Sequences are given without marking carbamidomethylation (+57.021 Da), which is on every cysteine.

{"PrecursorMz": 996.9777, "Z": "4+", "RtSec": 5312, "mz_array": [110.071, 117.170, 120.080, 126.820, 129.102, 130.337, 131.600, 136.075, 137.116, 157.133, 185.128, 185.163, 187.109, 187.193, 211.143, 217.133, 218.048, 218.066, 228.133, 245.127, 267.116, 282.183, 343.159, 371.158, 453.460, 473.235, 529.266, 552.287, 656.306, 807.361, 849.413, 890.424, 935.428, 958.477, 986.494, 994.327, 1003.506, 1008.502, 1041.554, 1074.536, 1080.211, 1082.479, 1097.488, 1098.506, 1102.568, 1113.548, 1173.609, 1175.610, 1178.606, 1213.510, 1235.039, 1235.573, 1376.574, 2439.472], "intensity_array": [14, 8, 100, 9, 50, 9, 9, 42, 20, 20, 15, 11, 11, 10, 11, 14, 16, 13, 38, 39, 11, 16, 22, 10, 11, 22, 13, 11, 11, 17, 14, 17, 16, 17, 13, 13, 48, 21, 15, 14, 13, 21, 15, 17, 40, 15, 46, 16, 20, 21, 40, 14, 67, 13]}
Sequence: AAFNSGKVDIVAINDPFIDLNYMVYMFQYDSTHGK with an M+1 precursor 85%
Formula: C182H267N43O54S2
Bond coverage: 10 of 34
Taxon: Homo sapiens
Observed mass: 3983.882 Da (M+1 peak)
Residues the ladder does not order: A1-D9, I13-D15, P16-V24, F27-Q28, Y29-D30, S31-K35
Peak assignments: 529.266 is y5, 807.361 is y7, 1082.479 is y9, 1213.510 is y10, 1376.574 is y11, 1235.039 is y20++, 890.424 is b9, 1003.506 is b10, 1102.568 is b11, 1173.609 is b12, 129.102 is y1-H2O, 187.109 is y2-NH3, 986.494 is b10-NH3, 157.133 is internal AI-CO, 185.128 is internal AI, 228.133 is internal IN, 343.159 is internal IND, 473.235 is internal DPFI, 110.071 is imm. H, 120.080 is imm. F, 136.075 is imm. Y

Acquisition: The biological source of the sample is Homo sapiens. Sample details: material: cell lysate; method: SILAC, Q Exactive; silac pair: MCF-10A vs MCF-7. The proteins had been digested by trypsin. Fragmented using HCD.